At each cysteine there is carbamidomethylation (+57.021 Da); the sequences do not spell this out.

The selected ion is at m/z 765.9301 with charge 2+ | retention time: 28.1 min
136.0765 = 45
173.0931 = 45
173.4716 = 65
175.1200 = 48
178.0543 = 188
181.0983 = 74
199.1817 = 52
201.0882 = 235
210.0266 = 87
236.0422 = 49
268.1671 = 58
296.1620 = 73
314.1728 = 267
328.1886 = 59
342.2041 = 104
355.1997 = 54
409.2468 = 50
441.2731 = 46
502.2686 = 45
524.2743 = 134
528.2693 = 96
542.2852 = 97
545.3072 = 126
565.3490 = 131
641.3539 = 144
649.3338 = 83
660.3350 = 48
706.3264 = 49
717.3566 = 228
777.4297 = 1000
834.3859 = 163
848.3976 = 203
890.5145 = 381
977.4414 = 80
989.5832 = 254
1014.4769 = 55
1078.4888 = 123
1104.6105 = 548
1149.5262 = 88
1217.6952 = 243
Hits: {"EALLDVIPDVYRK": "confident"}
Formula: C70H115N17O21; Error: +0.2 ppm; Explained intensity: 65%; Cleavages seen: 7 of 12; Source protein: ATP synthase subunit delta (atpH, A0A2C9CA50); Residues: 87-99; Species: Kuenenia stuttgartiensis
Peaks accounted for: 136.0765: Imm-Y; 173.0931: a2; 201.0882: b2; 296.1620: b3-H2O; 314.1728: b3; 328.1886: internal LDV; 342.2041: internal LLD; 409.2468: b4-H2O; 441.2731: internal LLDV; 524.2743: b5-H2O; 542.2852: b5; 565.3490: y4; 641.3539: b6; 777.4297: y6; 890.5145: y7; 989.5832: y8; 1104.6105: y9; 1217.6952: y10

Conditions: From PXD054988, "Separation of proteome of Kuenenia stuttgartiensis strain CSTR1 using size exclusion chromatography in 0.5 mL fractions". The sample was sourced from Candidatus Kuenenia stuttgartensis. Conditions of this sample: run type: fraction series; strain: CSTR1; material: cell extract; extract: size exclusion fraction F3 (0.5 mL); fraction: F3. Proteins were digested with trypsin. The fragmentation method was HCD, and the measurements were made on Orbitrap Fusion.